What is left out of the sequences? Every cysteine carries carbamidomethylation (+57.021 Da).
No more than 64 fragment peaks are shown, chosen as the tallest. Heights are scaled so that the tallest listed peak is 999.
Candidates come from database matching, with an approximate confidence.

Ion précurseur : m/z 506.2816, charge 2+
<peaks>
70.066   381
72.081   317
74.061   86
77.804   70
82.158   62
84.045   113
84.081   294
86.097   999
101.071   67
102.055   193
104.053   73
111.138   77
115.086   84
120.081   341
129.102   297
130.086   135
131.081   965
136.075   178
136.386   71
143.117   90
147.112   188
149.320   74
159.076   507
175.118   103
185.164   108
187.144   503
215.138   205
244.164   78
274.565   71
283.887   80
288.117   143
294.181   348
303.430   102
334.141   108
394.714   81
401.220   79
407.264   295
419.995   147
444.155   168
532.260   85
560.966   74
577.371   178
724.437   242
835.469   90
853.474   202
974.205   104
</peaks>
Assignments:
| m/z | ion |
|---|---|
| 147.112 | y1 +K |
| 294.181 | y2 +F |
| 407.264 | y3 +L |
| 577.371 | y5 +GI |
| 724.437 | y6 +F |
| 853.474 | y7 +E |
| 159.076 | b2 +SA |
| 288.117 | b3 +E |
| 129.102 | y1-H2O |
| 130.086 | y1-NH3 |
| 835.469 | y7-H2O |
| 131.081 | a2 |
| 334.141 | int(EFG) |
| 84.045 | Imm-E-H2O |
| 84.081 | Imm-K-NH3 |
| 86.097 | Imm-L/I |
| 102.055 | Imm-E |
| 120.081 | Imm-F |
Putative IDs:
#1 SAEFGILFK, very high
Elemental formula: C49H74N10O13
Monoisotopic mass: 1010.5437 Da
Precursor mass error: +4.9 ppm
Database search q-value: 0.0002
Protein match: Copper-exporting P-type ATPase (BATR1942_14710, A0ABN3ZDS4)
Protein positions: 475-483
Species: Bacillus atrophaeus
Residues whose order the peaks leave open: S1-A2, G5-I6

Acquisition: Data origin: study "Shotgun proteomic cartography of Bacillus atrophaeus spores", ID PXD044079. The origin of the sample is Bacillus atrophaeus ATCC 9372. Sample details: strain: ATCC 9372; material: spores; extract: SDS-PAGE single band, trypsin digest. Peptides were generated by digestion with trypsin. The experiment used Q Exactive HF as its mass spectrometer.